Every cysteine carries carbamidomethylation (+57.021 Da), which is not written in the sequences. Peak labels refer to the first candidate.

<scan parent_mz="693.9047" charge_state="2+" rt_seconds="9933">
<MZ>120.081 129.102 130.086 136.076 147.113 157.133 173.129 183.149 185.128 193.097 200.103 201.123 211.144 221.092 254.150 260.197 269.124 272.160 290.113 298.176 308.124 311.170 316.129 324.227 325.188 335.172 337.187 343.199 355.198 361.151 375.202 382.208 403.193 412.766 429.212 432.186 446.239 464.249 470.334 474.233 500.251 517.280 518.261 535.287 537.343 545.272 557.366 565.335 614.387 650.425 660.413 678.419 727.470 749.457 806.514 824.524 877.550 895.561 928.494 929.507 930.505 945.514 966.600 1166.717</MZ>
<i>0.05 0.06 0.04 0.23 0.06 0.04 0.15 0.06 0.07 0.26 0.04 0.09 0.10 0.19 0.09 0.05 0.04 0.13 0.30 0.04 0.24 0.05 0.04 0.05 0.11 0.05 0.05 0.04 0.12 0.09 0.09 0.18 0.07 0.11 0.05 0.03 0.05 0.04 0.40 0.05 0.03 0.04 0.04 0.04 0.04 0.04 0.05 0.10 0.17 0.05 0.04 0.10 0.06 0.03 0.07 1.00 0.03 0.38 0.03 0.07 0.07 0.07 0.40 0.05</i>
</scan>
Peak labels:
y1: 147.113
y2: 260.197
y4: 470.334
y5: 557.366
y6: 614.387
y7: 727.470
y8: 824.524
y8(2+): 412.766
y9: 895.561
y10: 966.600
y12: 1166.717
b2: 221.092
b3: 308.124
y1-18: 129.102
y1-17: 130.086
y8-18: 806.514
y9-18: 877.550
b3-18: 290.113
b4-18: 403.193
b5-18: 474.233
b6-18: 545.272
a2: 193.097
IA-28 internal: 157.133
SI-28 internal: 173.129
PL-28 internal: 183.149
IA internal: 185.128
SI internal: 201.123
PL internal: 211.144
SIA-18 internal: 254.150
SIA internal: 272.160
SPL internal: 298.176
PLI internal: 324.227
SIAA internal: 343.199
PLGS internal: 355.198
PLGSPL internal: 565.335
imm(Y): 136.076
Interpretation: GYSIAAPLGSPLIK
Est. probability: 0.99
Modified residues: none
Monoisotopic mass: 1385.7919 Da
Precursor error: +2.2 ppm
Explained intensity: 77%
Backbone bonds with an ion: 11 of 13
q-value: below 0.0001
From protein: Glutamate receptor (si:ch211-251b21.1, B8JLR6)
Organism: Danio rerio
Observed mass: 1385.795 Da
Order taken from the database: G1-Y2, P11-L12

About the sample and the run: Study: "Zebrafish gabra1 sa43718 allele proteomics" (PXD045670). The biological source of the sample is Danio rerio. TCA precipitation, PreOmics iST tryptic digestion, C18 nanoLC (180 min gradient), Q Exactive Plus DDA top10 positive mode, label-free spectral counts. Sample details: material: whole brain homogenate. enzyme=trypsin.